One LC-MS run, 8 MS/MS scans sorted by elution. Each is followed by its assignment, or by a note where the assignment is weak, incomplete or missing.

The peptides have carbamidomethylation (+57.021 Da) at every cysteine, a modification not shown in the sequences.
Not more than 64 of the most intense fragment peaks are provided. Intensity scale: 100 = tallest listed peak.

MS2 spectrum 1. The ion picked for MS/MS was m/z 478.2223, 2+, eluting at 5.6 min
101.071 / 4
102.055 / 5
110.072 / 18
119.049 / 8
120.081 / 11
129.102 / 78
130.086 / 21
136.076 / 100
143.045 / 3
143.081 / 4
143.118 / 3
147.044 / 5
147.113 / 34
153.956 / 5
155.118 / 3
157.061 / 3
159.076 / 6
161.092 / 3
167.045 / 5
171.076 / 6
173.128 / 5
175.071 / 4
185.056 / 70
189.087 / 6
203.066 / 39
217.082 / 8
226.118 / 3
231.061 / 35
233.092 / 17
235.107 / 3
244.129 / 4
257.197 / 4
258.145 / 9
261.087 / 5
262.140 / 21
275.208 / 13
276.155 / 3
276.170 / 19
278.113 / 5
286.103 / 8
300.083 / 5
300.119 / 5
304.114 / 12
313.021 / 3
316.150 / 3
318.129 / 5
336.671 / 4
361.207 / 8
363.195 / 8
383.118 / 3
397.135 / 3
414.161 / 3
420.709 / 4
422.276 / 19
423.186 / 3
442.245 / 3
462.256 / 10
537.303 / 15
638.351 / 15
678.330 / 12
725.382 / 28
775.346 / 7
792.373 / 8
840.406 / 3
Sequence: DDSTDFKK
Reliability: almost certain
Close rivals: -
Modifications: none
Calculated mass: 954.4294 Da
Matched intensity: 44%
Taxon: Mus musculus
Precursor neutral mass: 954.430 Da
Fragment ions: 129.102 -> y1-H2O | 203.066 -> a2 | 231.061 -> b2 | 147.113 -> y1 | 725.382 -> y6 | 130.086 -> y1-NH3 | 422.276 -> y3 | 537.303 -> y4 | 638.351 -> y5 | 275.208 -> y2 | 304.114 -> int. DST | 120.081 -> imm(F) | 363.195 -> y6(2+) | 286.103 -> int. DST-H2O | 300.083 -> b3-H2O | 257.197 -> y2-H2O | 420.709 -> y7(2+) | 840.406 -> y7

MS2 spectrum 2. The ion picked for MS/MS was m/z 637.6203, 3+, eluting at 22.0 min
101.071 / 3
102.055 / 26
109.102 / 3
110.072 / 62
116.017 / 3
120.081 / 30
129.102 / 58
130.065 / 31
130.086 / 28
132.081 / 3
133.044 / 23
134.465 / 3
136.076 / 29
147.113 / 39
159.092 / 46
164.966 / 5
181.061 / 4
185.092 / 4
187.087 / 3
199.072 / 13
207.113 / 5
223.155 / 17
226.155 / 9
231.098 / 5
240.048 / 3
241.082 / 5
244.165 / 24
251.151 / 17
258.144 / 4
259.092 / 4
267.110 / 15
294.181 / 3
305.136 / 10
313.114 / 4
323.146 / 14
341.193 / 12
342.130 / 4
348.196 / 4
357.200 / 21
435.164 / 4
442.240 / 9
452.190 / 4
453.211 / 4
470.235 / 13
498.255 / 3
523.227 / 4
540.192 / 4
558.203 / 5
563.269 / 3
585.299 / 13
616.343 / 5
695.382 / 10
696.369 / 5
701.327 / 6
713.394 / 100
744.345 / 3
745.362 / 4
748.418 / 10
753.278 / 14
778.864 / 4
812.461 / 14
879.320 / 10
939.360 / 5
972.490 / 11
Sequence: ANHEADDWCVPSREPK
Reliability: almost certain
Close rivals: -
Modifications: only the fixed ones
Calculated mass: 1909.8377 Da
Matched intensity: 68%
Taxon: Mus musculus
Precursor neutral mass: 1909.839 Da
Fragment ions: 713.394 -> y6 | 110.072 -> imm(H) | 129.102 -> y1-H2O | 159.092 -> imm(W) | 147.113 -> y1 | 130.086 -> y1-NH3 | 102.055 -> imm(E) | 244.165 -> y2 | 133.044 -> imm(C(cam)) | 357.200 -> y6(2+) | 267.110 -> int. HE | 753.278 -> b7 | 812.461 -> y7 | 323.146 -> b3 | 470.235 -> int. PSRE | 341.193 -> int. PSR | 972.490 -> y8 | 305.136 -> b3-H2O | 695.382 -> y6-H2O | 226.155 -> y2-H2O | 696.369 -> y6-NH3 | 616.343 -> y5 | 939.360 -> b8 | 523.227 -> b5 | 348.196 -> y6-H2O(2+) | 452.190 -> b4 | 435.164 -> b4-NH3 | 185.092 -> int. PS

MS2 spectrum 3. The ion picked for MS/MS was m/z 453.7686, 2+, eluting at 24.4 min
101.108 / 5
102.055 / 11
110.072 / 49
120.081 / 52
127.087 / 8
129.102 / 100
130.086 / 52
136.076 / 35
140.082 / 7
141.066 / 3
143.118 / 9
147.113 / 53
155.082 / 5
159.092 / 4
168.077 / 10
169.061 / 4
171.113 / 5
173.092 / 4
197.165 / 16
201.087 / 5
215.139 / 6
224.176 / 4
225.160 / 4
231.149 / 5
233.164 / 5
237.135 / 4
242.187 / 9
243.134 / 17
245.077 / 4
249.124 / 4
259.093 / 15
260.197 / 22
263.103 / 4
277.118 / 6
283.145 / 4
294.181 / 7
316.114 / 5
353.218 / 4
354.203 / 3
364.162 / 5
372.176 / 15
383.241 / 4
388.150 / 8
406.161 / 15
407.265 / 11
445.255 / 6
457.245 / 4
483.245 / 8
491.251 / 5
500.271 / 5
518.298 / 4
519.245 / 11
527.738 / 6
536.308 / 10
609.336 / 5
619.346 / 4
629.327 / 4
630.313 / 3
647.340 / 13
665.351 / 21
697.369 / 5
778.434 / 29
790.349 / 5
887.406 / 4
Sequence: KLEEFIK
Reliability: more likely than not
Close rivals: KLEEFLK, less likely
I/L variants: identical fragment masses.
Precursor neutral mass: 905.523 Da
Fragment ions, taking the likeliest candidate: 129.102 -> y1-H2O | 147.113 -> y1 | 130.086 -> y1-NH3 | 120.081 -> imm(F) | 778.434 -> y6 | 260.197 -> y2 | 665.351 -> y5 | 243.134 -> int. LE | 406.161 -> int. EEF | 259.093 -> int. EE | 372.176 -> int. LEE | 647.340 -> b5 | 407.265 -> y3 | 519.245 -> int. LEEF | 102.055 -> imm(E) | 536.308 -> y4 | 242.187 -> b2 | 483.245 -> b4-NH3 | 388.150 -> int. EEF-H2O | 445.255 -> precursor-NH3(2+) | 215.139 -> int. LE-CO | 277.118 -> int. EF | 101.108 -> a1 | 500.271 -> b4 | 619.346 -> a5 | 224.176 -> b2-H2O | 225.160 -> b2-NH3 | 518.298 -> y4-H2O | 353.218 -> b3-H2O | 629.327 -> b5-H2O | 249.124 -> int. EF-CO | 630.313 -> b5-NH3 | 354.203 -> b3-NH3

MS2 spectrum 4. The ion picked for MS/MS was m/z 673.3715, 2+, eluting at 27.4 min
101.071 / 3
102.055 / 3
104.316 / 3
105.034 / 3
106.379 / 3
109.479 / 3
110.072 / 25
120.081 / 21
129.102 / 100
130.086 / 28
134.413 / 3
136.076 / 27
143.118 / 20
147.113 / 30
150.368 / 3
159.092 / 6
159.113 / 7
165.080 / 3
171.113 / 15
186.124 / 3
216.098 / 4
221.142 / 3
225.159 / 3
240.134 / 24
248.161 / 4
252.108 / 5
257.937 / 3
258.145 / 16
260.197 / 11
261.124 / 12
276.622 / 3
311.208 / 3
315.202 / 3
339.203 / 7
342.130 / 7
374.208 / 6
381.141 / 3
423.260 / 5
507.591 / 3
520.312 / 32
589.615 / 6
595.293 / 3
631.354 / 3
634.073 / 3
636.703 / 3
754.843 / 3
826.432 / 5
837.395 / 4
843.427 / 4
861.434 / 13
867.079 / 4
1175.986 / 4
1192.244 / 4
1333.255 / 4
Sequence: AVSVKPEDPYLK
Reliability: almost certain
Close rivals: -
Modifications: none
Calculated mass: 1344.7289 Da
Matched intensity: 70%
Precursor neutral mass: 1344.728 Da
Fragment ions: 129.102 -> y1-H2O | 520.312 -> y4 | 147.113 -> y1 | 130.086 -> y1-NH3 | 136.076 -> imm(Y) | 240.134 -> b3-H2O | 143.118 -> a2 | 258.145 -> b3 | 171.113 -> b2 | 861.434 -> y7 | 261.124 -> int. PY | 260.197 -> y2 | 342.130 -> int. PED | 339.203 -> b4-H2O | 374.208 -> int. PYL | 826.432 -> b8 | 423.260 -> y3 | 843.427 -> y7-H2O | 102.055 -> imm(E) | 315.202 -> int. SVK

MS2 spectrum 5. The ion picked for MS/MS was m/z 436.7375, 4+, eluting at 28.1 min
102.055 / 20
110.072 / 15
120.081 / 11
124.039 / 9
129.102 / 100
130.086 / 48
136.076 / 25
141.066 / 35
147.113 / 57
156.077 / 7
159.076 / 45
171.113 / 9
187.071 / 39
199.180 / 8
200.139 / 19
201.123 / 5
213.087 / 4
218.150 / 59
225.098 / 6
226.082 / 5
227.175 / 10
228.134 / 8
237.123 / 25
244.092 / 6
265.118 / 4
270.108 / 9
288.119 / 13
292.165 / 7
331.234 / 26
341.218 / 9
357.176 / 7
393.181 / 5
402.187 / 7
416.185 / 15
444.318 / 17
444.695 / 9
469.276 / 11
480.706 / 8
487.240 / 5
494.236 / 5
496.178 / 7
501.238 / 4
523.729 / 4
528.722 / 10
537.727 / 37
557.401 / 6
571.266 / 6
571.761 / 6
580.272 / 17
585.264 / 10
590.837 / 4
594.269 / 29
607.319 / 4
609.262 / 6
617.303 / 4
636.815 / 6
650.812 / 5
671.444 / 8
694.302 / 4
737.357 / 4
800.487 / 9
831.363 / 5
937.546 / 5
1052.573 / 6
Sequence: LGETYKDHENIIIAK
Reliability: almost certain
Close rivals: -
Modifications: none
Calculated mass: 1742.9203 Da
Matched intensity: 58%
Taxon: Mus musculus
Precursor neutral mass: 1742.921 Da
Fragment ions: 129.102 -> y1-H2O | 218.150 -> y2 | 147.113 -> y1 | 130.086 -> y1-NH3 | 594.269 -> b10(2+) | 331.234 -> y3 | 136.076 -> imm(Y) | 102.055 -> imm(E) | 200.139 -> y2-H2O | 444.318 -> y4 | 110.072 -> imm(H) | 288.119 -> int. GET | 469.276 -> y8(2+) | 585.264 -> b10-H2O(2+) | 341.218 -> int. NII | 270.108 -> int. GET-H2O | 800.487 -> y7 | 171.113 -> b2 | 671.444 -> y6 | 496.178 -> int. DHEN | 357.176 -> int. ENI | 557.401 -> y5 | 1052.573 -> y9 | 650.812 -> b11(2+) | 494.236 -> int. HENI | 937.546 -> y8 | 201.123 -> y2-NH3 | 590.837 -> y10(2+)

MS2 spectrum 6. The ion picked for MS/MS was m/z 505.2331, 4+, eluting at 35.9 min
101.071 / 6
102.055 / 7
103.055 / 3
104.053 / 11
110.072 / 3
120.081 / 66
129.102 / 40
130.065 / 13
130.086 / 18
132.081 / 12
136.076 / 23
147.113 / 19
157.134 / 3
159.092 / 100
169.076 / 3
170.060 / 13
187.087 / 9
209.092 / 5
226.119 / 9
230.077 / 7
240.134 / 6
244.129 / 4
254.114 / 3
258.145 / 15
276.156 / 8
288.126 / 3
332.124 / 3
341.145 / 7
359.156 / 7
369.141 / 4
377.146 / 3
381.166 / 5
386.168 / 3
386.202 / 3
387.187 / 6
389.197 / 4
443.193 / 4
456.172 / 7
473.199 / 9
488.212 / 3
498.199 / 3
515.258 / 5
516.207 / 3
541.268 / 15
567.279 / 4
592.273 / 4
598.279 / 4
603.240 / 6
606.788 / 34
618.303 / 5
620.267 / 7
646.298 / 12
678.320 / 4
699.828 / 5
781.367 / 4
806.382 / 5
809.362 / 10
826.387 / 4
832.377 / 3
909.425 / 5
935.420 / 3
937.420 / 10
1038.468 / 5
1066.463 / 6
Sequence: DKDNFWMTRQEYQEK
Reliability: almost certain
Close rivals: -
Modifications: none
Calculated mass: 2016.9000 Da
Matched intensity: 72%
Taxon: Mus musculus
Precursor neutral mass: 2016.903 Da
Fragment ions: 159.092 -> imm(W) | 120.081 -> imm(F) | 129.102 -> y1-H2O | 606.788 -> y9(2+) | 136.076 -> imm(Y) | 147.113 -> y1 | 130.086 -> y1-NH3 | 258.145 -> y2-H2O | 541.268 -> y8(2+) | 104.053 -> imm(M) | 473.199 -> b4 | 226.119 -> b2-H2O | 276.156 -> y2 | 456.172 -> b4-NH3 | 359.156 -> b3 | 102.055 -> imm(E) | 230.077 -> int. DN | 620.267 -> b5 | 341.145 -> b3-H2O | 387.187 -> y3-NH3 | 603.240 -> b5-NH3 | 101.071 -> imm(Q) | 515.258 -> int. TRQE | 699.828 -> y10(2+) | 598.279 -> y9-NH3(2+) | 592.273 -> y13(3+) | 567.279 -> y4 | 244.129 -> b2 | 389.197 -> int. MTR | 386.202 -> y3-H2O | 377.146 -> int. DNF

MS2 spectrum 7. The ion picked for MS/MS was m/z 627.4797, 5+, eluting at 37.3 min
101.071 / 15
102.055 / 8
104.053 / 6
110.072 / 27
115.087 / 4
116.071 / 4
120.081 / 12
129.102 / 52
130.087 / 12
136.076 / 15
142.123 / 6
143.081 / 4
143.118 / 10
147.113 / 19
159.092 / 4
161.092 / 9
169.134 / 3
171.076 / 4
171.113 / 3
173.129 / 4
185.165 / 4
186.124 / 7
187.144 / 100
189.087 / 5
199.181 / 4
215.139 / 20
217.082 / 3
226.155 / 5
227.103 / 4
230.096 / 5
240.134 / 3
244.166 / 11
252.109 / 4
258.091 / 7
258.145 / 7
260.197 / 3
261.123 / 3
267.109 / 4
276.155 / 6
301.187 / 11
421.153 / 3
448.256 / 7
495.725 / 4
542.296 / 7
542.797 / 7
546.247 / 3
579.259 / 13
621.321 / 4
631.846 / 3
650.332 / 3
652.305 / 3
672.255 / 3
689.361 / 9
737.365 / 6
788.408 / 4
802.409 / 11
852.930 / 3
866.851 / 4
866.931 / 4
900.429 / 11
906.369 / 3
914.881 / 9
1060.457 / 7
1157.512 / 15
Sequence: TLTSGGHAEHEGKPYCNHPCYSAMFGPK
Reliability: highly likely
Close rivals: -
Modifications: only the fixed ones
Calculated mass: 3132.3640 Da
Matched intensity: 73%
Taxon: Mus musculus
Precursor neutral mass: 3132.362 Da
Fragment ions: 187.144 -> a2 | 129.102 -> y1-H2O | 110.072 -> imm(H) | 215.139 -> b2 | 147.113 -> y1 | 1157.512 -> y10 | 136.076 -> imm(Y) | 579.259 -> y10(2+) | 120.081 -> imm(F) | 130.087 -> y1-NH3 | 301.187 -> y3 | 900.429 -> y8 | 244.166 -> y2 | 161.092 -> int. TS-CO | 914.881 -> y15(2+) | 102.055 -> imm(E) | 258.091 -> int. PC | 448.256 -> y4 | 186.124 -> int. GK | 1060.457 -> y9 | 104.053 -> imm(M) | 737.365 -> y7 | 189.087 -> int. TS | 230.096 -> int. PC-CO | 226.155 -> y2-H2O | 252.109 -> int. NH | 171.076 -> int. TS-H2O | 267.109 -> int. EH | 906.369 -> y15-NH3(2+) | 672.255 -> int. PYCNH | 650.332 -> y6 | 261.123 -> int. PY | 421.153 -> int. PYC

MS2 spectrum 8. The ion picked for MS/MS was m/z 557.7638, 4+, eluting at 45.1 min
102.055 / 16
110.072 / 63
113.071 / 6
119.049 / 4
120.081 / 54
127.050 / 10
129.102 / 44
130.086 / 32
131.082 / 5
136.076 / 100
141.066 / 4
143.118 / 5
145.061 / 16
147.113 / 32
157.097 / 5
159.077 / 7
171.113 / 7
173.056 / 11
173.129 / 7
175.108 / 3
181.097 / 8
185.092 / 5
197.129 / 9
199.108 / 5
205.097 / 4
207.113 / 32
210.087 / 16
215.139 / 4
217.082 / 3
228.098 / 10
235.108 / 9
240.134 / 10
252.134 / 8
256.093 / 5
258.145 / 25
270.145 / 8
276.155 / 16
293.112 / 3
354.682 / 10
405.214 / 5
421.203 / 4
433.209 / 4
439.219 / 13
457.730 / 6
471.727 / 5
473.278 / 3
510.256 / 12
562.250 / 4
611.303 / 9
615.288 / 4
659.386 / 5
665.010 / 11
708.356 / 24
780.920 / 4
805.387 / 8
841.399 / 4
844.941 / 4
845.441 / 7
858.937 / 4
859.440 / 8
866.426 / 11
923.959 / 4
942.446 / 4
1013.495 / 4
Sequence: DGTTDVTRTMHFGTPTAYEK
Reliability: highly likely
Close rivals: -
Modifications: none
Calculated mass: 2227.0215 Da
Matched intensity: 77%
Taxon: Mus musculus
Precursor neutral mass: 2227.026 Da
Fragment ions: 136.076 -> imm(Y) | 110.072 -> imm(H) | 120.081 -> imm(F) | 129.102 -> y1-H2O | 147.113 -> y1 | 130.086 -> y1-NH3 | 207.113 -> int. AY-CO | 258.145 -> y2-H2O | 708.356 -> y6 | 276.155 -> y2 | 102.055 -> imm(E) | 145.061 -> a2 | 439.219 -> y3 | 510.256 -> y4 | 173.056 -> b2 | 866.426 -> y8 | 354.682 -> y6(2+) | 235.108 -> int. AY | 611.303 -> y5 | 270.145 -> int. PTA | 181.097 -> int. TP-H2O | 252.134 -> int. PTA-H2O | 159.077 -> int. GT | 171.113 -> int. TP-CO | 199.108 -> int. TP | 131.082 -> int. GT-CO | 256.093 -> b3-H2O | 1013.495 -> y9 | 205.097 -> int. FG | 562.250 -> int. PTAYE | 433.209 -> int. PTAY | 141.066 -> int. GT-H2O | 293.112 -> int. YE | 217.082 -> int. TD

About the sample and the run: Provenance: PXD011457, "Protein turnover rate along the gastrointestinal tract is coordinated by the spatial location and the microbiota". Species: Mus musculus. Proteolytic enzyme: trypsin. Fragmented by HCD.